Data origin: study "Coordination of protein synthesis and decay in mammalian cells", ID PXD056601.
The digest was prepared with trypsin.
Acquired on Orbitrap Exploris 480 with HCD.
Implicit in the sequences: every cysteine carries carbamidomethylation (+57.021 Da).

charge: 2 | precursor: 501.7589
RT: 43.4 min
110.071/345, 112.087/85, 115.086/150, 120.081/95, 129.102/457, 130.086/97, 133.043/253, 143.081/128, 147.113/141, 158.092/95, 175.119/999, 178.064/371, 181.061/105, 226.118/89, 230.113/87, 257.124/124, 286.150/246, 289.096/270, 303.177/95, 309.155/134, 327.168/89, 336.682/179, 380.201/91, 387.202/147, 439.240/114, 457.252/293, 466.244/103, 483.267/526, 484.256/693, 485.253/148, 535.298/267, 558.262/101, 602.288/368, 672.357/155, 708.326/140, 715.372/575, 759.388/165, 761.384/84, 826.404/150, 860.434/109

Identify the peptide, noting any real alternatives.
AATSHFNVR
Conf.: firm

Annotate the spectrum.
175.119 y_1, 110.071 Imm-H, 535.298 y_4, 336.682 y_5²⁺, 759.388 y_6, 672.357 y_5, 115.086 a_2, 143.081 b_2, 860.434 y_7, 466.244 y_8²⁺, 158.092 y_1-NH3, 120.081 Imm-F, 380.201 y_6²⁺, 226.118 b_3-H2O, 112.087 Imm-R-NH3